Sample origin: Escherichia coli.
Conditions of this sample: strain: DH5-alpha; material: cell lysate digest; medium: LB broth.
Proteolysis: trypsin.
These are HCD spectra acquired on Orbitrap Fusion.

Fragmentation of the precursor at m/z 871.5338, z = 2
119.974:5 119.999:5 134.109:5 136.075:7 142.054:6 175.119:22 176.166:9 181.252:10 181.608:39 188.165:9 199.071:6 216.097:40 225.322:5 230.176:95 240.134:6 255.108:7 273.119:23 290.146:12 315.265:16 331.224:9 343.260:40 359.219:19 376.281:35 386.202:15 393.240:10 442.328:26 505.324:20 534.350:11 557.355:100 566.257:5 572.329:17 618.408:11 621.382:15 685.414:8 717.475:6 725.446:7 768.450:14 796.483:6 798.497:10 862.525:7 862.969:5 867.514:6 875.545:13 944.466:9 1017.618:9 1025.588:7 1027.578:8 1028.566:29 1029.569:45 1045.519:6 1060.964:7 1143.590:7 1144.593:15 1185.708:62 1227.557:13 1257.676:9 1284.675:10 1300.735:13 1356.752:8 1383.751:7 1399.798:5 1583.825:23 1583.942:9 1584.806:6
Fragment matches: 376.281 = y1 +K[+229.1629], 505.324 = y2 +E, 618.408 = y3 +I, 717.475 = y4 +V, 875.545 = y6 +GT, 1017.618 = y8 +AA, 1185.708 = y10 +PA, 1300.735 = y11 +D, 1399.798 = y12 +V, 343.260 = b1 +[+229.1629]-L, 442.328 = b2 +V, 557.355 = b3 +D, 725.446 = b5 +PA, 796.483 = b6 +A, 867.514 = b7 +A, 1025.588 = b9 +GT, 315.265 = a1, 862.525 = precursor-H2O(2+), 240.134 = internal PAA
Ranked matches: {"[+229.1629]-LVDPAAAGTVIEK[+229.1629]": "confident"}
Modifications: a TMT 6/10/11-plex tag on the N-terminus and a TMT 6/10/11-plex tag on K13
Error: +8.0 ppm
Intensity explained: 38%
Bond coverage: 10 of 12
Protein: D-galactose/methyl-galactoside binding periplasmic protein MglB (mglB, P0AEE5)
Protein positions: 90-102
Organism: Escherichia coli
Observed mass: 1741.053 Da
Order not shown by the fragments: P4-A5, G8-T9